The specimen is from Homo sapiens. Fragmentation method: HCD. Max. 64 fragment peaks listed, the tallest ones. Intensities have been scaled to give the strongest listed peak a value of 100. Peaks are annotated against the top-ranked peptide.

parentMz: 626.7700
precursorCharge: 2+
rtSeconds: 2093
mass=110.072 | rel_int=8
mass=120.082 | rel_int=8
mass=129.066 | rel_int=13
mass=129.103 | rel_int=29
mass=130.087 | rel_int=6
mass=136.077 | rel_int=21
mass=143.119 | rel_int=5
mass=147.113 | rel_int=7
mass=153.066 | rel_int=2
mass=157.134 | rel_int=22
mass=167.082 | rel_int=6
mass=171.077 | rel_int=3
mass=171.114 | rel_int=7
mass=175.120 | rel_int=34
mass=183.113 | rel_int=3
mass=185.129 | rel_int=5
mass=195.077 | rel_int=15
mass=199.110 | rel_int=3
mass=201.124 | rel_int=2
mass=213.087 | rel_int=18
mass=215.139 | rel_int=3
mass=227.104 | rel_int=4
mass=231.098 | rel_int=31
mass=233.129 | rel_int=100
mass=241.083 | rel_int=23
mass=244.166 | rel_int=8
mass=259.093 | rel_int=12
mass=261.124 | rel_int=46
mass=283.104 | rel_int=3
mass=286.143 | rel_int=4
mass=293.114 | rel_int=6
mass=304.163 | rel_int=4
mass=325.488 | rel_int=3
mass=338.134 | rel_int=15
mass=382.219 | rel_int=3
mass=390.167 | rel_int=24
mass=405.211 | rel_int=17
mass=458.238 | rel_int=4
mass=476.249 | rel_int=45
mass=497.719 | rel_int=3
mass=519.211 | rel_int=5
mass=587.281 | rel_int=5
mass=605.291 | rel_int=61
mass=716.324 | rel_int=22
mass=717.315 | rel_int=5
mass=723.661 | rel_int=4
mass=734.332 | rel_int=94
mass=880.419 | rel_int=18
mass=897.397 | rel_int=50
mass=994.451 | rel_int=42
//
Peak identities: PY-CO internal (233.129), y6 (734.332), y5 (605.291), y7 (897.397), PY internal (261.124), y4 (476.249), y8 (994.451), y1 (175.120), a2 (231.098), EPY internal (390.167), b2-H2O (241.083), y6-H2O (716.324), immonium Y (136.077), y3 (405.211), b3-H2O (338.134), b2 (259.093), YE internal (293.114), b4 (519.211), y6-NH3 (717.315), y5-H2O (587.281), y2 (304.163), EP internal (227.104), y4-H2O (458.238), EP-CO internal (199.110)
Matches:
- EEPYEEATER (99%)
Modifications: none; Chemical formula: C52H77N13O23; Theoretical neutral mass: 1251.5255 Da; Mass error: -0.1 ppm; Bonds covered: 8 of 9; Protein match: Amyloid-beta precursor protein (APP, P05067); Position in protein: 259-268; Stretches of unproven order: none